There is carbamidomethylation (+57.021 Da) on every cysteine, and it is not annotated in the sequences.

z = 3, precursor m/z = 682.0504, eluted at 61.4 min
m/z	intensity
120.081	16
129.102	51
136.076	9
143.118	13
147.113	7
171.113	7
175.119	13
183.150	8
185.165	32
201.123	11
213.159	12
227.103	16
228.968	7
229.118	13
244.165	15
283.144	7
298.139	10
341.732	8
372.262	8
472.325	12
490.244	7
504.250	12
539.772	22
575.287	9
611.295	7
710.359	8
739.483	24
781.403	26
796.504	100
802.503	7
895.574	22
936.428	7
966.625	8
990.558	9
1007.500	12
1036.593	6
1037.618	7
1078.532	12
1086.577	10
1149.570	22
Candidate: GLM[+15.9949]VGHVAPEAAVGGPIALIR
Posterior probability: 0.99
Alternative assignments: none
PTMs: oxidation on M3; Elemental formula: C91H154N26O25S; Error: -0.3 ppm; Cleavages seen: 12 of 20; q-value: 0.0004; Observed mass: 2043.129 Da; Residues whose order the peaks leave open: G1-L2, M3-H6, P9-E10, P16-I17, A18-I20
Explained peaks: 143.118 a2, 171.113 b2, 175.119 y1, 227.103 int PE, 298.139 int APE, 341.732 y6++, 472.325 y4, 504.250 b10++, 539.772 b11++, 575.287 b12++, 611.295 b6, 710.359 b7, 739.483 y7, 781.403 b8, 796.504 y8, 895.574 y9, 1007.500 b10, 1078.532 b11, 1149.570 b12

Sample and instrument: Experimental condition: organism: Metallosphaera javensis and Candidatus Micrarchaeota ARM-1; material: whole cells; treatment: co-culture with symbiont ARM-1. Peptides were generated by digestion with trypsin. Fragment spectra were generated by HCD and measured on Orbitrap Exploris 480.